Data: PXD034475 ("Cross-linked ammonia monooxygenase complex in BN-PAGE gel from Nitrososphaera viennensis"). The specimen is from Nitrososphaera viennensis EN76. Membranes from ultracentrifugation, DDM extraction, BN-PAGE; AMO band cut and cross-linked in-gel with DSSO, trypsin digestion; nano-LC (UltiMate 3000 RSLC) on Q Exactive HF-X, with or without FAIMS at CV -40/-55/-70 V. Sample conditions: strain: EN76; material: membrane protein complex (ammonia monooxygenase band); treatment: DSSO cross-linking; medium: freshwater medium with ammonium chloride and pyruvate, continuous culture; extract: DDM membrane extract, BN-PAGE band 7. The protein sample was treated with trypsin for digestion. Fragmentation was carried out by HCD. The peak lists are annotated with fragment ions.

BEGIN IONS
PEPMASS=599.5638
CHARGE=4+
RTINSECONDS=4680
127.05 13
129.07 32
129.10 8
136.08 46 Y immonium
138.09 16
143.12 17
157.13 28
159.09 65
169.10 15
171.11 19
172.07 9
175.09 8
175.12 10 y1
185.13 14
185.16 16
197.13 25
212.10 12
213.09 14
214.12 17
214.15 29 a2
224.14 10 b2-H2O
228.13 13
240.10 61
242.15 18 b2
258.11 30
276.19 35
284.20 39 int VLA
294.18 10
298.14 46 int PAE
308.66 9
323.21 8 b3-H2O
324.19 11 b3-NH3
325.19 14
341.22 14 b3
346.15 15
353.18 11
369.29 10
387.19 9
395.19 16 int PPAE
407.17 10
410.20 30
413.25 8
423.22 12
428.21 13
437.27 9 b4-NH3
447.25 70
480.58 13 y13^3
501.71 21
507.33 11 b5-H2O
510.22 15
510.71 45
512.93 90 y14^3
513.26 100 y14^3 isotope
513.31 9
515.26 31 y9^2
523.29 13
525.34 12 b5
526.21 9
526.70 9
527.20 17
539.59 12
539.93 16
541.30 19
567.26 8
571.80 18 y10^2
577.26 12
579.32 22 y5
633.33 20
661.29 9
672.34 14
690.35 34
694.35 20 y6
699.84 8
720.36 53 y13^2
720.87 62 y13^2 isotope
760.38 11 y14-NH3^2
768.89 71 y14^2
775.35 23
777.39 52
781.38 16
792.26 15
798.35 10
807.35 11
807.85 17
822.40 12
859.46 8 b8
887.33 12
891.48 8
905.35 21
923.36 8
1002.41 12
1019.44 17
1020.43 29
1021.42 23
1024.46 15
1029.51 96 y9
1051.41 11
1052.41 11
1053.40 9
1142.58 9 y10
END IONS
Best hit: QIVLAYGNPPAEIPTHDFGSLR (prob. 90%)
PTMs: none; Elemental formula: C109H167N29O32; Protein match: Uncharacterized protein (NVIE_013950, A0A060HK17); Residues: 169-190; Taxon: Nitrososphaera viennensis; Observed mass: 2394.226 Da